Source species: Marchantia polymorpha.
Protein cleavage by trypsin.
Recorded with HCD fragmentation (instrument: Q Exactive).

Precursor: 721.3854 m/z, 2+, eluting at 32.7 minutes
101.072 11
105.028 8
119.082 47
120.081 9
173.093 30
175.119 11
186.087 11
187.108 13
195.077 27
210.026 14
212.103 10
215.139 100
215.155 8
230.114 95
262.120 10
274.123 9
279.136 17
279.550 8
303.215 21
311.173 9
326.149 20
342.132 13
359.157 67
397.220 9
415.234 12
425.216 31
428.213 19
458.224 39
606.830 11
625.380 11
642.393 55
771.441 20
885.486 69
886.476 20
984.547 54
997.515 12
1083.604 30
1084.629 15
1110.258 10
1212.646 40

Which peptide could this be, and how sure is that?
TQEVVNEPLEKR (99%)

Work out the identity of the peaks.
175.12 -> y1, 303.22 -> y2, 642.39 -> y5, 771.44 -> y6, 885.49 -> y7, 984.55 -> y8, 1083.60 -> y9, 1212.65 -> y10, 606.83 -> y10^2, 230.11 -> b2, 359.16 -> b3, 458.22 -> b4, 415.23 -> y3-NH3, 212.10 -> b2-H2O, 342.13 -> b3-NH3, 101.07 -> immonium Q